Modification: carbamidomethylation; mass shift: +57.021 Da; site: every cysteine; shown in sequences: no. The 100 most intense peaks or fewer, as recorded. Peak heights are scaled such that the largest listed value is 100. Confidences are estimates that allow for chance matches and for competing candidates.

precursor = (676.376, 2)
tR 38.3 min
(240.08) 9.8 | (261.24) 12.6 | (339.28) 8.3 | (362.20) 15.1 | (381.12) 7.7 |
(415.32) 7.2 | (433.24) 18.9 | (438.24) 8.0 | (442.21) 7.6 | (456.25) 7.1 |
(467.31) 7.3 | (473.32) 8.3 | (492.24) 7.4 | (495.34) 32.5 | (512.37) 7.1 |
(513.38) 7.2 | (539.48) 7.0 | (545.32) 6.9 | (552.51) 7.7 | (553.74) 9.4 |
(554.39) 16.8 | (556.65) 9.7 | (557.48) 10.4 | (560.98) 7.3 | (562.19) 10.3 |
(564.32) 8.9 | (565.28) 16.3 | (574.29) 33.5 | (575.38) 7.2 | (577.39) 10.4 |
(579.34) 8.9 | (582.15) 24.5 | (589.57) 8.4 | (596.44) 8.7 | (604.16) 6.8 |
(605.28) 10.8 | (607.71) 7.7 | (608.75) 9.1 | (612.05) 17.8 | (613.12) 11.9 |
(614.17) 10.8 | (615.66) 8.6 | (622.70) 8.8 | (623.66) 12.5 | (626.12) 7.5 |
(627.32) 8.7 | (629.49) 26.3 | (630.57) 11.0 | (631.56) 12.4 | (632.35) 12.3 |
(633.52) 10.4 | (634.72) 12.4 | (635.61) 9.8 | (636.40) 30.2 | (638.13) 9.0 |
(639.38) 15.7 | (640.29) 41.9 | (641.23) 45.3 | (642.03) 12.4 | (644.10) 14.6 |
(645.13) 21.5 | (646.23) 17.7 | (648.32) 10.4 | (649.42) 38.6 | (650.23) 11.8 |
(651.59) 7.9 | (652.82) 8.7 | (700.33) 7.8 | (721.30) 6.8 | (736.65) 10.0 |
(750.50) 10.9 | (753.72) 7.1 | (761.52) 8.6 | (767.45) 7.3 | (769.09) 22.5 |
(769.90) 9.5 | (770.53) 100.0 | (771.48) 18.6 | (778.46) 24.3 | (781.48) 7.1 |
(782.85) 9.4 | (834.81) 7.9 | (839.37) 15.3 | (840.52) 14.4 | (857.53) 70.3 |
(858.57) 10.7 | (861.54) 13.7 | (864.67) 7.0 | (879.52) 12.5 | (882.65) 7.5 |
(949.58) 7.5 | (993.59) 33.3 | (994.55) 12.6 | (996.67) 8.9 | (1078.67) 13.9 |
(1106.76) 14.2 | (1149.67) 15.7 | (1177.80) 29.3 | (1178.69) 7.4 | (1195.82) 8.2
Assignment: (pyro)-QQVRSPVTNIAR
Match confidence: confident
Formula: C57H98N20O18
Calculated mass: 1350.7368 Da
Share of listed intensity explained: 35%
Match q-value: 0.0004
Stretches of unproven order: Q1-Q2, P6-V7
Fragment assignments: b2 (240.08), b3 (339.28), y4-NH3 (456.25), a4 (467.31), y4 (473.32), b4 (495.34), a5 (554.39), b5-H2O (564.32), b5-NH3 (565.28), y5 (574.29), y5 iso1 (575.38), y7 (770.53), y7 iso1 (771.48), b7 (778.46), y8 (857.53), y8 iso1 (858.57), b8-H2O (861.54), b8 (879.52), b9 (993.59), b9 iso1 (994.55), b10 (1106.76), b11 (1177.80), b11 iso1 (1178.69)

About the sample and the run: The study covers Mus musculus and Rattus norvegicus. Sample details: material: brain membrane fraction; treatment: affinity purification with anti-RTN4R; method: Orbitrap Elite, CID top10. Peptides were generated by digestion with trypsin. Low-resolution MS/MS; allow 0.5 m/z on fragment masses.